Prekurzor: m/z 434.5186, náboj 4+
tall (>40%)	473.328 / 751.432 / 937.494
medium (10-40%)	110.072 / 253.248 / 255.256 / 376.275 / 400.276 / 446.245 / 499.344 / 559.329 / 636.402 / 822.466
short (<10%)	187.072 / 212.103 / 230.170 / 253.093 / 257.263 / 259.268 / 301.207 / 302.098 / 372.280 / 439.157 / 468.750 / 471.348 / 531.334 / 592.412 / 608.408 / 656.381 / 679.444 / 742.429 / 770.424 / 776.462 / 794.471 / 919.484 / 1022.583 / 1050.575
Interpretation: (tmt)-AVVHDADLIVPK(tmt) - 0.99
Modified residues: a TMT 6/10/11-plex tag on the N-terminus and a TMT 6/10/11-plex tag on K12
Chemical formula: C74[13C]8H137N17[15N]2O21
Theoretical neutral mass: 1734.0446 Da
Mass error: +0.4 ppm
Share of listed intensity explained: 80%
Bond coverage: 10 of 11
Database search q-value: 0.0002
Measured neutral mass: 1734.045 Da
Residues whose order the peaks leave open: I9-V10
Peak assignments: 376.275 (y1), 473.328 (y2), 301.207 (b1), 400.276 (b2), 499.344 (b3), 636.402 (b4), 751.432 (b5), 822.466 (b6), 937.494 (b7), 1050.575 (b8), 919.484 (b7-18), 372.280 (a2), 471.348 (a3), 608.408 (a4), 794.471 (a6), 1022.583 (a8), 187.072 (DA internal), 253.093 (HD internal), 302.098 (DAD internal), 439.157 (HDAD internal), 110.072 (imm(H)), 230.170 (cleaved tag)

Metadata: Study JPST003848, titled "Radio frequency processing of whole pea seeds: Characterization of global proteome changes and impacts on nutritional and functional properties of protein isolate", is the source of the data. The sample comes from Lathyrus oleraceus subsp. oleraceus. Experimental condition: material: seed protein isolate. Digestion protease: trypsin. Instrument = Q Exactive.